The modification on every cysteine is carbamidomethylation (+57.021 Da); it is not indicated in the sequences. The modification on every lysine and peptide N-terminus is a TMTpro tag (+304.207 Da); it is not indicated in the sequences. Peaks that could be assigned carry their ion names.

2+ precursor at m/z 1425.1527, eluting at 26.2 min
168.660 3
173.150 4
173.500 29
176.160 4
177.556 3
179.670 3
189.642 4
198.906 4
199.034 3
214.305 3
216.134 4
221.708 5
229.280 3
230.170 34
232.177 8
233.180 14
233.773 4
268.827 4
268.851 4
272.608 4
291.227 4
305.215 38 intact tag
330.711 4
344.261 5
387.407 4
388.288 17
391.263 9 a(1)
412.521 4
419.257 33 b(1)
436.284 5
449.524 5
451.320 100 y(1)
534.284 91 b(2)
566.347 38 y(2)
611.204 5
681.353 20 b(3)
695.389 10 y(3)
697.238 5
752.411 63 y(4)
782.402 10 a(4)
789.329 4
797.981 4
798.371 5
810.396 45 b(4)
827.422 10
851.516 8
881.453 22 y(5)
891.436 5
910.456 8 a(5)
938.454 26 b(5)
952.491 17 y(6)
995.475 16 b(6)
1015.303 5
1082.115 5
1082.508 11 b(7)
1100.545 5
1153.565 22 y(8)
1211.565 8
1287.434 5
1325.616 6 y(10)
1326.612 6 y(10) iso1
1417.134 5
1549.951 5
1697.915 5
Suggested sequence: NDFEQGSQGQEGDSNAEGEDK (confidence 99%)
PTMs: only the fixed ones
Error: +1.0 ppm
Share of listed intensity explained: 68%
Bond coverage: 15 of 20
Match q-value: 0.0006
Protein: SPARC-like protein 1 (Sparcl1, P24054)
Location: 246-266
Protein's organism: Rattus norvegicus
Measured neutral mass: 2848.291 Da
Residues the ladder does not order: Q8-E11, G12-D13, S14-N15

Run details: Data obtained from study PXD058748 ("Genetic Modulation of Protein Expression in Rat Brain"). Source species: Rattus norvegicus. Experimental condition: material: whole brain. Digestion enzyme: trypsin. Run on Orbitrap Fusion, fragmented with HCD.